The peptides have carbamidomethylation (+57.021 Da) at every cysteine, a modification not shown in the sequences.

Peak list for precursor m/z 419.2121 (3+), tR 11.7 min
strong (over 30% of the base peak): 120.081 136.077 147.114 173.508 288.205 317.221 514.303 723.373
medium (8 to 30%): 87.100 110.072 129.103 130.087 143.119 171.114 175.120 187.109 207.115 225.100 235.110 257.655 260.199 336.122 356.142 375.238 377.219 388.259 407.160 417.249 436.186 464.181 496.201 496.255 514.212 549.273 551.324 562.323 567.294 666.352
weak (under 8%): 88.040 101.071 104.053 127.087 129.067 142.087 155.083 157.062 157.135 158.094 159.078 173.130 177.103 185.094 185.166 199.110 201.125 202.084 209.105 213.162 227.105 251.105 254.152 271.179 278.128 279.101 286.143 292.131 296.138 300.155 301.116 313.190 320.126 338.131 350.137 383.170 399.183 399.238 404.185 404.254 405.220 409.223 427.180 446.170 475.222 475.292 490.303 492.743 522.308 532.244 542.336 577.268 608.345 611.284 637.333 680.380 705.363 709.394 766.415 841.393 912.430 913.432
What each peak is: {"y1 +R": 175.120, "y2 +L": 288.205, "y3 +E": 417.249, "y4 +P": 514.303, "y4 2+": 257.655, "b3 +MSH": 356.142, "b4 +A": 427.180, "b5 +S": 514.212, "y1-NH3": 158.094, "y2-NH3": 271.179, "y3-H2O": 399.238, "b3-H2O": 338.131, "b5-H2O": 496.201, "a4": 399.183, "internal SHA-H2O": 278.128, "internal SHA": 296.138, "internal SHAS": 383.170, "D immonium": 88.040, "M immonium": 104.053, "H immonium": 110.072}
Assignment: MSHASIDPELR
Assignment confidence: 0.99
Modified residues: none
Chemical formula: C52H86N16O18S
Theoretical neutral mass: 1254.6027 Da
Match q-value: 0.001
From protein: Cystathionine beta-lyase (STR3, P53101)
Protein's organism: Saccharomyces cerevisiae
Order taken from the database: M1-H3, I6-D7
Probable second peptide in the scan: ASIASSFR, 2+, precursor 419.73. Ions: b2 159.078, y3 409.223, y4 496.255, y5 567.294, y6 680.380

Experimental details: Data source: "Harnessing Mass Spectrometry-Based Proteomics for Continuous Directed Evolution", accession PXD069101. The sample under study is from Saccharomyces cerevisiae. For digestion, trypsin was used. Which fragmentation method? HCD.